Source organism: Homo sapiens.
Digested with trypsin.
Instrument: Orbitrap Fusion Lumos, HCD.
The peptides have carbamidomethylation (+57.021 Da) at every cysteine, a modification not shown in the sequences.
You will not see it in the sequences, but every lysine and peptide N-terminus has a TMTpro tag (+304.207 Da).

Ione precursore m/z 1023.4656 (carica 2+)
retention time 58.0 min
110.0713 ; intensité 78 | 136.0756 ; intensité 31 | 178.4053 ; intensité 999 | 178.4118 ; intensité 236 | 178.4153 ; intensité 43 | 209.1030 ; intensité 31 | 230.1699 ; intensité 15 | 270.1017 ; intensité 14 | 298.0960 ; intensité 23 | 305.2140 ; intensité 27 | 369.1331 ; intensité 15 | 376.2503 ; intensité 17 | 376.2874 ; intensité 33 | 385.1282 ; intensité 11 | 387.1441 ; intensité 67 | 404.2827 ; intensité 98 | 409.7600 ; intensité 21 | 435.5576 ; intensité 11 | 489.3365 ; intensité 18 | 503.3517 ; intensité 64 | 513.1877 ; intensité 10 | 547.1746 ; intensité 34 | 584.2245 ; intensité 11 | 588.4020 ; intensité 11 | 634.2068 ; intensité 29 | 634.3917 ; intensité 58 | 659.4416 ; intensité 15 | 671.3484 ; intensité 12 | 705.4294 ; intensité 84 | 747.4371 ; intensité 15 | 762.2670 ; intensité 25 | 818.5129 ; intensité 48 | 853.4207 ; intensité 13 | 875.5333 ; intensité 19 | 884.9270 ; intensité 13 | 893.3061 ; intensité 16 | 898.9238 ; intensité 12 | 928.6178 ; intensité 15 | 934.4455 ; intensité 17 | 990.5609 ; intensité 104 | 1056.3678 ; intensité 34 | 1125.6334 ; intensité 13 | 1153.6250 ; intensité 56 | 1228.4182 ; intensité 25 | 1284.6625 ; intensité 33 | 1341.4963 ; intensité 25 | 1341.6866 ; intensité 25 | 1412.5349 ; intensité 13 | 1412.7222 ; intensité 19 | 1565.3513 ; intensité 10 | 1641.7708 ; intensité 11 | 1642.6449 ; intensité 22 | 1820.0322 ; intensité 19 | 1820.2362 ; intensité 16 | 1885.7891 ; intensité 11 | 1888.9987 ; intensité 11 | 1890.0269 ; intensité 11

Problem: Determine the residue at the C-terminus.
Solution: That is cysteine (C).

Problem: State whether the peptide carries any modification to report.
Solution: No modification to report.

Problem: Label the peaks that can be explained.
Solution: 110.0713 is H immonium, 136.0756 is Y immonium, 305.2140 is intact tag, 369.1331 is y3-H2O, 376.2874 is a1, 385.1282 is SCH internal, 387.1441 is y3, 404.2827 is b1, 503.3517 is b2, 547.1746 is y4, 634.2068 is y5, 634.3917 is b3, 705.4294 is b4, 762.2670 is y7, 818.5129 is b5, 875.5333 is b6, 893.3061 is y8, 898.9238 is b14++, 934.4455 is b15++, 990.5609 is b7, 1056.3678 is y9, 1125.6334 is a8, 1153.6250 is b8, 1228.4182 is y11, 1284.6625 is b9, 1341.4963 is y12, 1341.6866 is b10, 1412.5349 is y13, 1412.7222 is b11, 1641.7708 is b13-H2O, 1642.6449 is y15

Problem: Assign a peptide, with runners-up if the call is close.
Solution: VVMALGDYMGASCHAC
Assignment confidence: 99%